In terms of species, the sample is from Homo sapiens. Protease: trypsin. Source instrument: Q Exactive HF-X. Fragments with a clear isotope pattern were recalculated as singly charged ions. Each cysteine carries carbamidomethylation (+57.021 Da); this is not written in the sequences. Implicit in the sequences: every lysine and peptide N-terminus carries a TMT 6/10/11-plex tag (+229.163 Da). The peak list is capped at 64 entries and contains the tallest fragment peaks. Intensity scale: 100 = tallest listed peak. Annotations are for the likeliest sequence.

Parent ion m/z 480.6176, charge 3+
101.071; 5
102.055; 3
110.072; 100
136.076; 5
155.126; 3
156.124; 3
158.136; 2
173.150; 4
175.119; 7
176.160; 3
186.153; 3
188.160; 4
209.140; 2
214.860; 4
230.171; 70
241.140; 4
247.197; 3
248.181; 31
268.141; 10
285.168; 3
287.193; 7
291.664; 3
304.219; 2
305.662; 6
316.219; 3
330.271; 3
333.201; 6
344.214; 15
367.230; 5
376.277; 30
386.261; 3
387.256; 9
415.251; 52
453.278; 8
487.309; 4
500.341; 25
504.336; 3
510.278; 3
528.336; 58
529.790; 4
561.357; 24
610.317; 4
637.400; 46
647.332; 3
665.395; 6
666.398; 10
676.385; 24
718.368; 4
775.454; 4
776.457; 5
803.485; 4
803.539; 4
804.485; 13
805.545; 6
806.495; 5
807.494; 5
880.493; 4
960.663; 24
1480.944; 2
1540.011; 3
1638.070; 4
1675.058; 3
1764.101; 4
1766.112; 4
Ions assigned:
m/z 110.07: immonium H
m/z 230.17: cleaved tag
m/z 528.34: b3
m/z 415.25: b2
m/z 637.40: a4
m/z 376.28: y1
m/z 500.34: a3
m/z 561.36: y3
m/z 676.39: y4
m/z 387.26: a2
m/z 287.19: b1
m/z 665.40: b4
m/z 333.20: b4++
m/z 101.07: immonium Q
m/z 487.31: y2-NH3
m/z 775.45: y5
m/z 504.34: y2
Possible peptides: {"GQLHVDGQK": "99%"}
Molecular formula: C57[13C]8H108N16[15N]2O18
Calculated monoisotopic mass: 1438.8298 Da
Precursor error: +0.8 ppm
Intensity explained: 65%
Bond coverage: 8 of 8
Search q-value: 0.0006
Order not shown by the fragments: none